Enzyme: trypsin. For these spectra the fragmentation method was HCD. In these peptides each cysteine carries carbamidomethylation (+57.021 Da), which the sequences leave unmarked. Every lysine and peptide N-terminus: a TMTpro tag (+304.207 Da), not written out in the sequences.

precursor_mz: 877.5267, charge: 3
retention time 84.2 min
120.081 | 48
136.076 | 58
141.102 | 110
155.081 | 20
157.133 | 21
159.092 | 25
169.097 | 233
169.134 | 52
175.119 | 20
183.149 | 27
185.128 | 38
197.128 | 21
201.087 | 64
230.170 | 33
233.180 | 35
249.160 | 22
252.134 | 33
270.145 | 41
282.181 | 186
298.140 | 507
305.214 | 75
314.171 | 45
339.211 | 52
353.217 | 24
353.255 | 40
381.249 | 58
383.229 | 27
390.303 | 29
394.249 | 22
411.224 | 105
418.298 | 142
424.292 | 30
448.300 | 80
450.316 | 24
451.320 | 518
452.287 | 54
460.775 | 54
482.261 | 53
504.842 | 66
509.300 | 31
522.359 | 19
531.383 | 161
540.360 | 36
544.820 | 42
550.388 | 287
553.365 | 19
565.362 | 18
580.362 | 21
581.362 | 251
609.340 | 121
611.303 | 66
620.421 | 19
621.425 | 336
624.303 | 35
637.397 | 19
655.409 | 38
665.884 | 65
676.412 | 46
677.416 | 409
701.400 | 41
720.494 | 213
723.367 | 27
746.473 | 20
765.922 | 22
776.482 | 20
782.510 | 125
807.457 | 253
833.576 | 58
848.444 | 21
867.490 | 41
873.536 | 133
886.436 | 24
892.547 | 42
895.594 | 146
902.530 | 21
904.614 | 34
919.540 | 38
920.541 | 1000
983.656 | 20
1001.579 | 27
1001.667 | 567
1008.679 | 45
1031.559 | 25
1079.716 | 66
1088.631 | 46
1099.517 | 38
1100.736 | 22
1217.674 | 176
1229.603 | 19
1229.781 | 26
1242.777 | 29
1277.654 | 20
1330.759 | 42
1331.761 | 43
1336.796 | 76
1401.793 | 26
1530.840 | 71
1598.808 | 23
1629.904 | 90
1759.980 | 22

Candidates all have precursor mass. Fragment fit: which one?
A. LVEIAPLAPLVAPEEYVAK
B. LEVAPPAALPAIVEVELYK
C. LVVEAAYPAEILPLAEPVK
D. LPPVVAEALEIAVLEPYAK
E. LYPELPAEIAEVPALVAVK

E

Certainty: high
Annotated peaks: 136.076 is immonium Y; 141.102 is int PA-28; 157.133 is int IA-28; 169.097 is int PA; 169.134 is int VP-28; 185.128 is int IA; 197.128 is int VP; 201.087 is int AE; 282.181 is int LPA; 298.140 is int PAE; 305.214 is cleaved tag; 314.171 is int AEI; 381.249 is int VPAL; 390.303 is a1; 411.224 is int ELPA; 418.298 is b1; 451.320 is y1; 452.287 is int PALVA; 482.261 is int PAEIA; 550.388 is y2; 553.365 is a2; 581.362 is b2; 611.303 is int PAEIAE; 621.425 is y3; 720.494 is y4; 807.457 is b4; 833.576 is y5; 892.547 is a5; 902.530 is b5-18; 904.614 is y6; 920.541 is b5; 1001.667 is y7; 1088.631 is b7; 1100.736 is y8; 1217.674 is b8; 1229.781 is y9; 1330.759 is b9; 1331.761 is b9 13C; 1401.793 is b10; 1530.840 is b11; 1629.904 is b12